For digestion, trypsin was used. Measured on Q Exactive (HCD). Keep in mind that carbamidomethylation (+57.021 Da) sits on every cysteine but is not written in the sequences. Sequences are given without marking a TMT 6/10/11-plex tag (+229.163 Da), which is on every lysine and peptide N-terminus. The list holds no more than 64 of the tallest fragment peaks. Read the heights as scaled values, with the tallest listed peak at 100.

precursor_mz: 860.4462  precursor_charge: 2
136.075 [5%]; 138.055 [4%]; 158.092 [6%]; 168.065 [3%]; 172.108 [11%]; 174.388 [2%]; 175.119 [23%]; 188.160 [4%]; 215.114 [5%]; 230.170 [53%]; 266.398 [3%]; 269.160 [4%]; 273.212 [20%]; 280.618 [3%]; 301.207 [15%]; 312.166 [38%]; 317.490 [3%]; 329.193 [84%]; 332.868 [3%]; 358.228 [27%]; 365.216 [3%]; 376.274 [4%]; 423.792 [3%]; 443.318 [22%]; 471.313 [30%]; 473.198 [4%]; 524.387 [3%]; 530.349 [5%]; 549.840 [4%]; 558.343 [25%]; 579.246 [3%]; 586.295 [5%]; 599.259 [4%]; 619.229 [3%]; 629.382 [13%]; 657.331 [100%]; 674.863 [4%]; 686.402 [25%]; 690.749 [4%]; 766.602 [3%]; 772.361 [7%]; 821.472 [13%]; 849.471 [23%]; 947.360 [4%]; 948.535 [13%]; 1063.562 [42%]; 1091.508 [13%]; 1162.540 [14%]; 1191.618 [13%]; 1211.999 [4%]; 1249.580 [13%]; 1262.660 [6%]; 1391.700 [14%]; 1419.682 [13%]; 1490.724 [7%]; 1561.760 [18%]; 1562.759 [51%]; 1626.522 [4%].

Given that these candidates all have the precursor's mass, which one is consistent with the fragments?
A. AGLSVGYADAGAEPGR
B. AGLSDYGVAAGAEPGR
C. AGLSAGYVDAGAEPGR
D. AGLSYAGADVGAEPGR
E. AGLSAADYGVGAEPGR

Answer: C
Count the b and y ions that match: 17 for A, 15 for B, 21 for C, 14 for D and 15 for E.

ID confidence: 99%
Peaks accounted for: y1 = 175.119, y3 = 329.193, y6 = 586.295, y7 = 657.331, y8 = 772.361, y11 = 1091.508, y12 = 1162.540, y13 = 1249.580, y15 = 1419.682, b1 = 301.207, b2 = 358.228, b3 = 471.313, b4 = 558.343, b5 = 629.382, b6 = 686.402, b7 = 849.471, b8 = 948.535, b9 = 1063.562, b11 = 1191.618, b12 = 1262.660, b13 = 1391.700, y1-NH3 = 158.092, y2-NH3 = 215.114, y3-NH3 = 312.166, a1 = 273.212, a3 = 443.318, a4 = 530.349, a7 = 821.472, Imm-Y = 136.075, tag ion = 230.170